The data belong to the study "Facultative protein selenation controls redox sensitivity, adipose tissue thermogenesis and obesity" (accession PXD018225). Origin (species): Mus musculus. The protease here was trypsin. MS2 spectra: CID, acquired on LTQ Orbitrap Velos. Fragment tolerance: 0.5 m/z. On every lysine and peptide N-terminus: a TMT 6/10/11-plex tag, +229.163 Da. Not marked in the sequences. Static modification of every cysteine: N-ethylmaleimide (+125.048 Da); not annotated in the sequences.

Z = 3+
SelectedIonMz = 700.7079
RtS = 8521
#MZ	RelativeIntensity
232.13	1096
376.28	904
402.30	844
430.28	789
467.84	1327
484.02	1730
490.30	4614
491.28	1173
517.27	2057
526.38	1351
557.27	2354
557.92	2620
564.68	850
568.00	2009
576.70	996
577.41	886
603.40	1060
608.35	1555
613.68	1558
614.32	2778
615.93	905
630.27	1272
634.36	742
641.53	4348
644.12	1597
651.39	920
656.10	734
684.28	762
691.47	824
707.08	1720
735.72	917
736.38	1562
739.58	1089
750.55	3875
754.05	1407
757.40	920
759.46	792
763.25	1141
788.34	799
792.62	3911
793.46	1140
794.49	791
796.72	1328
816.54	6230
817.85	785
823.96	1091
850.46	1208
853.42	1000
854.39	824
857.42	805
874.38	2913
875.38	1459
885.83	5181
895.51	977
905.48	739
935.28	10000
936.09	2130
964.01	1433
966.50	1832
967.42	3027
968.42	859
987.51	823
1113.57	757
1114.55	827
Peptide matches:
* NAPCILFIDEIDAVGR - strong
Calculated monoisotopic mass: 2099.0924 Da | Cleavages seen: 10 of 15 | Source protein: Mitochondrial inner membrane m-AAA protease component AFG3L2 (Afg3l2, Q8JZQ2) | Measured neutral mass: 2099.102 Da | Residues the ladder does not order: N1-I5, G15-R16
Annotated peaks: 232.13: y(2) +GR | 402.30: y(4) +AV | 517.27: y(5) +D | 630.27: y(6) +I | 759.46: y(7) +E | 874.38: y(8) +D | 987.51: y(9) +I | 568.00: y(10)^2 +F | 853.42: b(5) | 966.50: b(6) +L | 1113.57: b(7) +F | 614.32: b(8)^2 +I | 735.72: b(10)^2 +DE | 792.62: b(11)^2 +I | 885.83: b(13)^2 +DA | 935.28: b(14)^2 +V | 875.38: y(8) isotope